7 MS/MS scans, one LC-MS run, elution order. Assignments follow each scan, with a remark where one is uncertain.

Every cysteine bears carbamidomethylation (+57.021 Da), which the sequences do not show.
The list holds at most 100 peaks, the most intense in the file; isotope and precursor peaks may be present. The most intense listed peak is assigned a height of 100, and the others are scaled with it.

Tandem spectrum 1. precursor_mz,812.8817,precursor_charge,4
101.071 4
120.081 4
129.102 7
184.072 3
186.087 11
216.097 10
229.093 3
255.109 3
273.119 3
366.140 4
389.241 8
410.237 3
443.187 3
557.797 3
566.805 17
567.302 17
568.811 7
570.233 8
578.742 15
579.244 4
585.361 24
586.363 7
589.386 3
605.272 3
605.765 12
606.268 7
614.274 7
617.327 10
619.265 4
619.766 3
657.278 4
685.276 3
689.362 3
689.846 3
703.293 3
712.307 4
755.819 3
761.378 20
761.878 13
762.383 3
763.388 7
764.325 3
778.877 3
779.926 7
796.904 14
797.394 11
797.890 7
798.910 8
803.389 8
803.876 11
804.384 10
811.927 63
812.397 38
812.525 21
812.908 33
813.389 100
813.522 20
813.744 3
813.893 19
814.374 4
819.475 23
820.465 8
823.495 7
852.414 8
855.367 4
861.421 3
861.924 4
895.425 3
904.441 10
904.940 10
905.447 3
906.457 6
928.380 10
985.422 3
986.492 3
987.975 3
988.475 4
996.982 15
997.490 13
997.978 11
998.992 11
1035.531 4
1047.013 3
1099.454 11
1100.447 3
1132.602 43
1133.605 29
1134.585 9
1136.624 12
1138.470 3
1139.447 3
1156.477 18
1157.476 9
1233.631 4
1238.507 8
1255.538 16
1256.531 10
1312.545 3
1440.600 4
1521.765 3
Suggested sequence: GSGFGHNGVDGNGVGQSQAGSGSTPSEPHPVLEK as its M+1 isotope, high
Mods: none
Intensity explained: 51%
Bonds covered: 18 of 33
Protein match: YTH domain-containing family protein 2 (YTHDF2, Q9Y5A9)
Taxon: Homo sapiens
Measured neutral mass: 3247.498 Da (M+1 peak)
Peak annotations: Imm-Q = 101.071, Imm-F = 120.081, y1-H2O = 129.102, b3-H2O = 184.072, int GQ = 186.087, int QS = 216.097, int GNG = 229.093, int GQS-H2O = 255.109, int GQS = 273.119, y3 = 389.241, y7++ = 410.237, y10-H2O++ = 557.797, y10++ = 566.805, y10++ isotope = 567.302, b13-NH3++ = 570.233, b13++ = 578.742, b13++ isotope = 579.244, y5 = 585.361, y5 isotope = 586.363, y11++ = 617.327, b14-H2O++ = 619.265, b14-H2O++ isotope = 619.766, b7 = 657.278, y13++ = 689.362, b16-NH3++ = 712.307, b17-NH3++ = 755.819, y15++ = 761.378, y15++ isotope = 761.878, y15++ 2nd isotope = 762.383, b17++ = 764.325, y16++ = 796.904, y7 = 819.475, y17-NH3++ = 852.414, b19-NH3++ = 855.367, y18-H2O++ = 895.425, y18++ = 904.441, y18++ isotope = 904.940, y18++ 2nd isotope = 905.447, b10 = 928.380, b11 = 985.422, y20-H2O++ = 987.975, y20-NH3++ = 988.475, y20++ = 996.982, y20++ isotope = 997.490, y9 = 1035.531, b12 = 1099.454, y10 = 1132.602, y10 isotope = 1133.605, b13-H2O = 1138.470, b13-NH3 = 1139.447, b13 = 1156.477, b13 isotope = 1157.476, y11 = 1233.631, b14-NH3 = 1238.507, b14 = 1255.538, b14 isotope = 1256.531, b15 = 1312.545, b16 = 1440.600, y15 = 1521.765

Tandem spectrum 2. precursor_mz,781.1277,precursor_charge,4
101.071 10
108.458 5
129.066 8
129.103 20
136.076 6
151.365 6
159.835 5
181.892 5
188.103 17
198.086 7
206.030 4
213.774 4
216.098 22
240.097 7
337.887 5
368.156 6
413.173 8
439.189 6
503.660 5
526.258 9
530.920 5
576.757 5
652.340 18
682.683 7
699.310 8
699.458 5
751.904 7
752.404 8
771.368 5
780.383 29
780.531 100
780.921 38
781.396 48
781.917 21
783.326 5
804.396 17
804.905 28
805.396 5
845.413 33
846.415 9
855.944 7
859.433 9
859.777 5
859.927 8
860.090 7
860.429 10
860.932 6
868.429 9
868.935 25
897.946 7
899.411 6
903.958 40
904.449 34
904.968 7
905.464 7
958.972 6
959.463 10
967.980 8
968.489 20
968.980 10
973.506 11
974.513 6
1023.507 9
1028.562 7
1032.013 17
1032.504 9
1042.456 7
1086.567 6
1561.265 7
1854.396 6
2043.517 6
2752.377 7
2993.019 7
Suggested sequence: NTNTINN(deam)GTQQQAQSMTTTIKPGDDWKK, moderate; else NTNTIN(deam)NGTQQQAQSMTTTIKPGDDWKK, very low; else NTNTINNGTQ(deam)QQAQSMTTTIKPGDDWKK, very low
These differ only in where the modification sits.
Protein match: Probable ATP-dependent RNA helicase DDX6 (DDX6, P26196)
Taxon: Homo sapiens
Measured neutral mass: 3120.482 Da
Peak annotations (top candidate): Imm-Q = 101.071, y1-H2O = 129.103, a2 = 188.103, b2-H2O = 198.086, b2 = 216.098, b4-H2O = 413.173, b5-H2O = 526.258, int PGDDWK = 699.310, y14++ = 804.396, y7 = 845.413, y7 isotope = 846.415, y15-H2O++ = 859.433, y15-H2O++ isotope = 859.927, y23+++ = 860.090, y23+++ isotope = 860.429, y15++ = 868.429, y16++ = 903.958, y17-H2O++ = 958.972, y17-NH3++ = 959.463, y17++ = 967.980, y8 = 973.506, y8 isotope = 974.513, y18-NH3++ = 1023.507, y18++ = 1032.013, b10-NH3 = 1042.456

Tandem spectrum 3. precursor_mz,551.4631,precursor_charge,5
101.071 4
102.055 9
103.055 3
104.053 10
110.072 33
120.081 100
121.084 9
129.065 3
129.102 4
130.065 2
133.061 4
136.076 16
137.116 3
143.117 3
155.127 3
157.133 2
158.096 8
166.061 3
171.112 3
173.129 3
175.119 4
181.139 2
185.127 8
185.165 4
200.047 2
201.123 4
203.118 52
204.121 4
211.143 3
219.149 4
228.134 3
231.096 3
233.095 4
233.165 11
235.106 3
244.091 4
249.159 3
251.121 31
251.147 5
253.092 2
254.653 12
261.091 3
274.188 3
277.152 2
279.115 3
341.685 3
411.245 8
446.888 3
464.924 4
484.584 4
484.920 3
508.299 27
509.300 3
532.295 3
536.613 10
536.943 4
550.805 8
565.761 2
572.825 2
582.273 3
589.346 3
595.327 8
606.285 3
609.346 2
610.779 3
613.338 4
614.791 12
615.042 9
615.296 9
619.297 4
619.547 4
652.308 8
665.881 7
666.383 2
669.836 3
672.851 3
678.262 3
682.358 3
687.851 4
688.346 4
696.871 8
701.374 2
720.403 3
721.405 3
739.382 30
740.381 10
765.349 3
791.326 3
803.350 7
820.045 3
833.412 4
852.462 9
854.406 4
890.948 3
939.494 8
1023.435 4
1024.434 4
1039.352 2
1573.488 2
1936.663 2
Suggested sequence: FMEENEGHIVDIHDFSLGSSPHVR as its M+1 isotope, high
Mods: none
Intensity explained: 52%
Bonds covered: 13 of 23
Protein match: CD109 antigen (CD109, Q6YHK3)
Taxon: Homo sapiens
Measured neutral mass: 2752.279 Da (M+1 peak)
Peak annotations: Imm-E = 102.055, Imm-M = 104.053, Imm-H = 110.072, Imm-F = 120.081, Imm-F isotope = 121.084, int LG-CO = 143.117, int LG = 171.112, int SL-CO = 173.129, y1 = 175.119, int SL = 201.123, int ME-CO = 233.095, int FS = 235.106, int EN = 244.091, a2 = 251.121, int HD = 253.092, y4++ = 254.653, int ME = 261.091, y2 = 274.188, b2 = 279.115, y6++ = 341.685, y3 = 411.245, y12+++ = 446.888, y13+++ = 484.584, y13+++ isotope = 484.920, y4 = 508.299, y4 isotope = 509.300, y5 = 595.327, y12++ = 669.836, y6 = 682.358, y7 = 739.382, y7 isotope = 740.381, y15++ = 833.412, y8 = 852.462, y9 = 939.494

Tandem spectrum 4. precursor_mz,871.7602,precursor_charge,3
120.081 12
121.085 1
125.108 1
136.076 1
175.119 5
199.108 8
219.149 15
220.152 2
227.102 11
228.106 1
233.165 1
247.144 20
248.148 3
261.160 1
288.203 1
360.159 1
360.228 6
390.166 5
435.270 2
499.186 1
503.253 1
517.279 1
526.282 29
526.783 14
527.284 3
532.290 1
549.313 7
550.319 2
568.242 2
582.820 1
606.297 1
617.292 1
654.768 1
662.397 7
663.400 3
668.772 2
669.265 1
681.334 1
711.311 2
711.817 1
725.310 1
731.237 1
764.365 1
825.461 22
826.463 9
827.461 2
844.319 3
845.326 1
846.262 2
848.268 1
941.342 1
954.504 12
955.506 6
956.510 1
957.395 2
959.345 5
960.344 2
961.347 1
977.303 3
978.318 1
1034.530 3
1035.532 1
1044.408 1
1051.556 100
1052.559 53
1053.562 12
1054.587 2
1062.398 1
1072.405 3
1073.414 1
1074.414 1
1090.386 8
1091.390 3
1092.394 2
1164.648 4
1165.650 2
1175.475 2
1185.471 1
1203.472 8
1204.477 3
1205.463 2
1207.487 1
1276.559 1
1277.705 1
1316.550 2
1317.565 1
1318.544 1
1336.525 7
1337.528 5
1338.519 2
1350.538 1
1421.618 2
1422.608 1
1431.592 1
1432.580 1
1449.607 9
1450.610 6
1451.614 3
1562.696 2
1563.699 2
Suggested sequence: (ac)-RVFIMDNCEELIPEYLNFIR, high
Mods: acetylation on the N-terminus
Intensity explained: 76%
Bonds covered: 9 of 19
Protein match: Heat shock protein HSP 90-alpha (HSP90AA1, P07900)
Taxon: Homo sapiens
Measured neutral mass: 2612.259 Da
Peak annotations: Imm-F = 120.081, Imm-F isotope = 121.085, Imm-Y = 136.076, y1 = 175.119, int PE-CO = 199.108, int VF-CO = 219.149, int VF-CO isotope = 220.152, int PE = 227.102, int PE isotope = 228.106, int FI-CO = 233.165, int VF = 247.144, int VF isotope = 248.148, int FI = 261.160, y2 = 288.203, int IMD = 360.159, int VFI = 360.228, int PEY = 390.166, y3 = 435.270, int IPEY = 503.253, y8-H2O++ = 517.279, y8++ = 526.282, y8++ isotope = 526.783, y8++ 2nd isotope = 527.284, y4-NH3 = 532.290, y4 = 549.313, y4 isotope = 550.319, y9++ = 582.820, int PEYLN = 617.292, y5 = 662.397, y5 isotope = 663.400, int PEYLNF = 764.365, y6 = 825.461, y6 isotope = 826.463, y6 2nd isotope = 827.461, y7 = 954.504, y7 isotope = 955.506, y7 2nd isotope = 956.510, y8-NH3 = 1034.530, y8-NH3 isotope = 1035.532, y8 = 1051.556, y8 isotope = 1052.559, y8 2nd isotope = 1053.562, y9 = 1164.648, y9 isotope = 1165.650, b10-H2O = 1318.544

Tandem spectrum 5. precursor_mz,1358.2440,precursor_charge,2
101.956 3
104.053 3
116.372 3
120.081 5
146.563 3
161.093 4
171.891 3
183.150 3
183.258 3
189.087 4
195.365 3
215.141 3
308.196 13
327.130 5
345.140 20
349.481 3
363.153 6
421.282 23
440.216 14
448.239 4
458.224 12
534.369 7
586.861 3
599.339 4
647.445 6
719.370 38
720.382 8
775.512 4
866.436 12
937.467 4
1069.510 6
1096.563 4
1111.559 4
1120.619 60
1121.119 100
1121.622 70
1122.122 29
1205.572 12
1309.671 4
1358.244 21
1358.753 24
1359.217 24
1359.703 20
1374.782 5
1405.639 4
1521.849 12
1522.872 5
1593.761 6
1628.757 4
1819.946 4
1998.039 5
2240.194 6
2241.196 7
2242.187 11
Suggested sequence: TSSSIPPIILLQFLHMAFPQFAEK, high
Mods: none
Intensity explained: 68%
Bonds covered: 9 of 23
Protein match: Ubiquitin carboxyl-terminal hydrolase 14 (USP14, P54578)
Taxon: Homo sapiens
Measured neutral mass: 2714.473 Da
Peak annotations: Imm-M = 104.053, Imm-F = 120.081, a2 = 161.093, b2 = 189.087, int IPP = 308.196, b4-H2O = 345.140, b4 = 363.153, int IPPI = 421.282, b5-H2O = 458.224, int PPIILL = 647.445, y6 = 719.370, y7 = 866.436, y8 = 937.467, y19++ = 1120.619, y19++ isotope = 1121.119, y19++ 2nd isotope = 1121.622, y19++ 3rd isotope = 1122.122, y10 = 1205.572, y13 = 1593.761, y15 = 1819.946, y19 = 2240.194, y19 isotope = 2241.196, y19 2nd isotope = 2242.187

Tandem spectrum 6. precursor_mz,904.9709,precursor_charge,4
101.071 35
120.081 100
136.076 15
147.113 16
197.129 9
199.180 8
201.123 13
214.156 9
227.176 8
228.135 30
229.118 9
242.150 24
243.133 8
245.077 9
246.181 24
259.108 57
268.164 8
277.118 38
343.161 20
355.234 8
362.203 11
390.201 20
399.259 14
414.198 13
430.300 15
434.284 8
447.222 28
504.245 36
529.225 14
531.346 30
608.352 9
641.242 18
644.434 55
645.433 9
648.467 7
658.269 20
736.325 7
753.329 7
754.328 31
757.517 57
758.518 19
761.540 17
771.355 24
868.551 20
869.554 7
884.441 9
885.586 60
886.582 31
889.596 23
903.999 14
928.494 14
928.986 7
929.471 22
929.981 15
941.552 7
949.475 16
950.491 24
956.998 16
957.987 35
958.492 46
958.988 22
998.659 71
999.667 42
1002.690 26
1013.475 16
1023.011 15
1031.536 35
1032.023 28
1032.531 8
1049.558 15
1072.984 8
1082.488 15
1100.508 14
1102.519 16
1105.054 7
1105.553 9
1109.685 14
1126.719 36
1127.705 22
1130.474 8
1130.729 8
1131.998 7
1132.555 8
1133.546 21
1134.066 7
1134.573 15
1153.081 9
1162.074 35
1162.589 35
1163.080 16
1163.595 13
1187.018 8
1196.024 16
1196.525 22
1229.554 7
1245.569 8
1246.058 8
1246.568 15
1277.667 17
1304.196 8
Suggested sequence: IDNADELLESFLEGFHDESTQVQLQLLTAIVK as its M+1 isotope, high
Mods: none
Intensity explained: 50%
Bonds covered: 19 of 31
Protein match: AP-1 complex subunit beta-1 (AP1B1, Q10567)
Taxon: Homo sapiens
Measured neutral mass: 3615.854 Da (M+1 peak)
Peak annotations: Imm-Q = 101.071, Imm-F = 120.081, y1 = 147.113, int LL-CO = 199.180, a2 = 201.123, int QL-CO = 214.156, int LL = 227.176, int QV = 228.135, b2 = 229.118, int QL = 242.150, int EL = 243.133, int DE = 245.077, y2 = 246.181, b3 = 343.161, int LQL = 355.234, int FLE = 390.201, int LLTA = 399.259, b4 = 414.198, y4 = 430.300, y8-H2O++ = 434.284, int FLEG = 447.222, b5 = 529.225, y5 = 531.346, b6-NH3 = 641.242, y6 = 644.434, y6 isotope = 645.433, b6 = 658.269, b7-NH3 = 754.328, y7 = 757.517, y7 isotope = 758.518, b7 = 771.355, y8-NH3 = 868.551, y8-NH3 isotope = 869.554, b8 = 884.441, y9 = 998.659, y9 isotope = 999.667, b9 = 1013.475, b10 = 1100.508, y10-NH3 = 1109.685, y10 = 1126.719, b20++ = 1131.998, b21-H2O++ = 1187.018, b21++ = 1196.024, b21++ isotope = 1196.525, b22++ = 1245.569

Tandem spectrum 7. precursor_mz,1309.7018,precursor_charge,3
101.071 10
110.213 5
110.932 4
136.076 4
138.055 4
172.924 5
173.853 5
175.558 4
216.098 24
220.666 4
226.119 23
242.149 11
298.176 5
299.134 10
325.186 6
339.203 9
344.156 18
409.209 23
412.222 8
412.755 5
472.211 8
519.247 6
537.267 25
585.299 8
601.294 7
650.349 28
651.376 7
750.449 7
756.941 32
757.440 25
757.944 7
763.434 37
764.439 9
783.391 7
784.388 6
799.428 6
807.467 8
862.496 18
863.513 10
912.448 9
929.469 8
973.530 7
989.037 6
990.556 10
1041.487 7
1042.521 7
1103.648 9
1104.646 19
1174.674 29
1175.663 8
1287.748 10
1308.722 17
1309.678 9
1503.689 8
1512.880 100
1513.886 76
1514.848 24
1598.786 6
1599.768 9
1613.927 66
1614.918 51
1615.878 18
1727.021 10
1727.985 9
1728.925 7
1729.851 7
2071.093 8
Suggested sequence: NTTLGNSLQESLDELIQSQQITPQLALQVLLQFDK as its M+1 isotope, high
Mods: none
Intensity explained: 75%
Bonds covered: 14 of 34
Protein match: Transcription initiation factor IIA subunit 2 (GTF2A2, P52657)
Taxon: Homo sapiens
Measured neutral mass: 3926.084 Da (M+1 peak)
Peak annotations: Imm-Q = 101.071, b2 = 216.098, int PQ = 226.119, int LQ = 242.149, b3-H2O = 299.134, int PQL = 339.203, int QSQ = 344.156, y3 = 409.209, b4-H2O = 412.222, int QSQQ = 472.211, y4 = 537.267, b6 = 601.294, y5 = 650.349, y13++ = 756.941, y13++ isotope = 757.440, y13++ 2nd isotope = 757.944, y6 = 763.434, y6 isotope = 764.439, b8-H2O = 783.391, b8-H2O isotope = 784.388, y14++ = 807.467, y7 = 862.496, b9-NH3 = 912.448, b9 = 929.469, y8-NH3 = 973.530, y8 = 990.556, b10-NH3 = 1041.487, y9 = 1103.648, y9 isotope = 1104.646, y10 = 1174.674, y13 = 1512.880, y13 isotope = 1513.886, y14 = 1613.927, y14 isotope = 1614.918, y15 = 1727.021

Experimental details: Sample species: Homo sapiens. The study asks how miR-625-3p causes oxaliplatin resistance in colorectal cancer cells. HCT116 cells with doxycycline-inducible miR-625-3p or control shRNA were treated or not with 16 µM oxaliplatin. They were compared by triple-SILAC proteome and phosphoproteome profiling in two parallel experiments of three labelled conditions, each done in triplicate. The sample: strain: HCT116; material: cells; medium: SILAC RPMI 1640 with dialysed fetal bovine serum; method: triple SILAC, Q Exactive DDA Top12 proteome. Enzymatic digestion was performed using trypsin. Fragmented using HCD.